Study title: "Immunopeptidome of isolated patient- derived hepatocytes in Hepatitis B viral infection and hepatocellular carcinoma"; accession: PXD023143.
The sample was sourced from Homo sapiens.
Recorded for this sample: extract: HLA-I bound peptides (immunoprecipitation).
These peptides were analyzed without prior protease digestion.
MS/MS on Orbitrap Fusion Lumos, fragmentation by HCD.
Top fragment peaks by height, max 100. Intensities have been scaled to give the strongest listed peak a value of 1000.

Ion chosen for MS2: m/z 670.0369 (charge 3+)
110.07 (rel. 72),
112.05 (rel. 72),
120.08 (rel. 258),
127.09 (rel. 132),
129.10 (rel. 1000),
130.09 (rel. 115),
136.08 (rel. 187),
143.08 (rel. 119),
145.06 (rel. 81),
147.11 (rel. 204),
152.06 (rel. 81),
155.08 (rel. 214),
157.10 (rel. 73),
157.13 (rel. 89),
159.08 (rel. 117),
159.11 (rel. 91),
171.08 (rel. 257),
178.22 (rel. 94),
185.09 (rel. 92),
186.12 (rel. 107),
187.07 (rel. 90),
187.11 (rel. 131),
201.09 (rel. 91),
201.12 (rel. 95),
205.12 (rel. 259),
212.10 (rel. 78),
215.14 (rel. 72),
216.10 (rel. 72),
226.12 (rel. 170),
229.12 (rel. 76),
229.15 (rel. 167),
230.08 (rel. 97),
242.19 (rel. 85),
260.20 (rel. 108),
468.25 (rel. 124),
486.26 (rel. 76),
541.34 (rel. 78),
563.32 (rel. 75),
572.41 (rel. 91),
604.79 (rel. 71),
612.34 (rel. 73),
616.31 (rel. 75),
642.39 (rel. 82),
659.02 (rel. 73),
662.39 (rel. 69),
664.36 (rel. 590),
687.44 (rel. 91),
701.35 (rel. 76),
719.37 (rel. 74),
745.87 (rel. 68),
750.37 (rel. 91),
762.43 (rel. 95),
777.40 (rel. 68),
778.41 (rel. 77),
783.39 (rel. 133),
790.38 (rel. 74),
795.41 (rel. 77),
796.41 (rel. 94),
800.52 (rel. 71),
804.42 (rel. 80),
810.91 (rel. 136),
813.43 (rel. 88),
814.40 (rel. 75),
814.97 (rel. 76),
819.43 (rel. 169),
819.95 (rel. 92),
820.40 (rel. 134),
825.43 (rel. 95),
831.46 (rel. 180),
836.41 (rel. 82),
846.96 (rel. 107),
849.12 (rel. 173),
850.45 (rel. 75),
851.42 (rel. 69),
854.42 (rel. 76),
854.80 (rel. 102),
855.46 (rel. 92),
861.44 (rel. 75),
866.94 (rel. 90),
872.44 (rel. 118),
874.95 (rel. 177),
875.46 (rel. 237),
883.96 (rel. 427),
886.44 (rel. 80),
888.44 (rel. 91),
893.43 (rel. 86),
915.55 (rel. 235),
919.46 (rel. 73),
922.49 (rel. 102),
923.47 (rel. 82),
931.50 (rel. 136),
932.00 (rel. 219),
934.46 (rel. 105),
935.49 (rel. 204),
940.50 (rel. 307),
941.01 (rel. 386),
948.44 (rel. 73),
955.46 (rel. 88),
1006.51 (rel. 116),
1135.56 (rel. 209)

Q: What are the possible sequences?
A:
- KLEDTYTNKDLDKALLK (prob. 99%)

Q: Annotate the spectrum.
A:
| m/z | ion |
|---|---|
| 147.11 | y1 |
| 260.20 | y2 |
| 572.41 | y5 |
| 687.44 | y6 |
| 800.52 | y7 |
| 915.55 | y8 |
| 819.43 | y14^2 |
| 883.96 | y15^2 |
| 940.50 | y16^2 |
| 242.19 | b2 |
| 486.26 | b4 |
| 750.37 | b6 |
| 851.42 | b7 |
| 604.79 | b10^2 |
| 874.95 | b15^2 |
| 931.50 | b16^2 |
| 129.10 | y1-18 |
| 130.09 | y1-17 |
| 875.46 | y15-17^2 |
| 468.25 | b4-18 |
| 948.44 | b8-17 |
| 922.49 | b16-18^2 |
| 664.36 | precursor-17^3 |
| 136.08 | immonium Y |
| 932.00 | b16^2 isotope |
| 941.01 | y16^2 isotope |

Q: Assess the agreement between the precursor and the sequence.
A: Compared with the calculated m/z (670.0369), the error amounts to 0.0 ppm.